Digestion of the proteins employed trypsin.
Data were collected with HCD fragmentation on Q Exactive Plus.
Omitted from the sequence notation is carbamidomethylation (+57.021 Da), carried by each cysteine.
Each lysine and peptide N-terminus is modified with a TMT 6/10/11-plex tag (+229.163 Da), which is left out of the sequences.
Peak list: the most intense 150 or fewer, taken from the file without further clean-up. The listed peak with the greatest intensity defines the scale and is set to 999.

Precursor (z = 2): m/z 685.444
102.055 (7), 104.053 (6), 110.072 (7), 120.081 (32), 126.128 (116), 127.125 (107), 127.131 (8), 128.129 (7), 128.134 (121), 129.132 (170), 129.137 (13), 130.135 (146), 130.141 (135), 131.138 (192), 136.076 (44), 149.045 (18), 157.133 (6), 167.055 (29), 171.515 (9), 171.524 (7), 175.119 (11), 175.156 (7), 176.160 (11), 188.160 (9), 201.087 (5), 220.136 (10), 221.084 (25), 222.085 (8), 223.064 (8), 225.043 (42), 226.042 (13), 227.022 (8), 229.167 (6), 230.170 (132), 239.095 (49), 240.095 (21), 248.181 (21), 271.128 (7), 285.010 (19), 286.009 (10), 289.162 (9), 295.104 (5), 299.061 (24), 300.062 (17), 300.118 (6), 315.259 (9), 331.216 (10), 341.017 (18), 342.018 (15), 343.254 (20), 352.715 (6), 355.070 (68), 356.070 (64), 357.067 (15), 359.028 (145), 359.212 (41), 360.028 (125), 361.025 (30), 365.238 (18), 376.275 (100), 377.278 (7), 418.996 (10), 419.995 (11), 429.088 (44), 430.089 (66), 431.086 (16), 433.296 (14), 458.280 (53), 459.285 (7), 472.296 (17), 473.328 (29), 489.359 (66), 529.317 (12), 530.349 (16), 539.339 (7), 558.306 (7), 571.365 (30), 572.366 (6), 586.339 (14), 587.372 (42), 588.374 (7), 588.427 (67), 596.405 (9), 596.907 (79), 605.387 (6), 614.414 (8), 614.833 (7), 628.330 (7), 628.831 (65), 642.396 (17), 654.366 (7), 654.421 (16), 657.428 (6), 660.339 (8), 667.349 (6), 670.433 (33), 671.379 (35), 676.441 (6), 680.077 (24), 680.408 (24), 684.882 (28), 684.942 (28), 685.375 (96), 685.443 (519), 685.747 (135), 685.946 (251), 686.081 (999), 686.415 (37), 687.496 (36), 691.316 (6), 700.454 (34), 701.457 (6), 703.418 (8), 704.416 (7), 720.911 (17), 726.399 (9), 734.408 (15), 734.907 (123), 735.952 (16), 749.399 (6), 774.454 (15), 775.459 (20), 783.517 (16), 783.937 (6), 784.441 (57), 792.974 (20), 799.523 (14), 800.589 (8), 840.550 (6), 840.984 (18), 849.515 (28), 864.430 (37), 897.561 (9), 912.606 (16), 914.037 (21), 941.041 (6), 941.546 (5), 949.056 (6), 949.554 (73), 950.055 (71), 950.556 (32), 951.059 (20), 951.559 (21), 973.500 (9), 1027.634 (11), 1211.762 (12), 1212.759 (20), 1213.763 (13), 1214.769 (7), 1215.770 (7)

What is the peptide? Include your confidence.
LN(deam)LVLGGPK
Certainty: almost certain
Alternatives: nothing close

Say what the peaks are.
reporter 126.128
reporter 127.125
reporter 127.131
reporter 128.129
reporter 128.134
reporter 129.132
reporter 129.137
reporter 130.135
reporter 130.141
reporter 131.138
whole tag 230.170
a1 315.259
b1 343.254
y1 376.275
y1+i 377.278
b2 458.280
b2+i 459.285
y2 473.328
y3 530.349
b3 571.365
b3+i 572.366
y4 587.372
y4+i 588.374
b4 670.433
precursor-H2O^2 676.441
precursor^2 685.443
precursor^2+i 685.946
y5 700.454
y5+i 701.457
b5 783.517
y6 799.523
b7 897.561
y7 912.606
y8 1027.634

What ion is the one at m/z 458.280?
The ion b2 accounts for m/z 458.280: the first 2 residues (LN), charge 1+.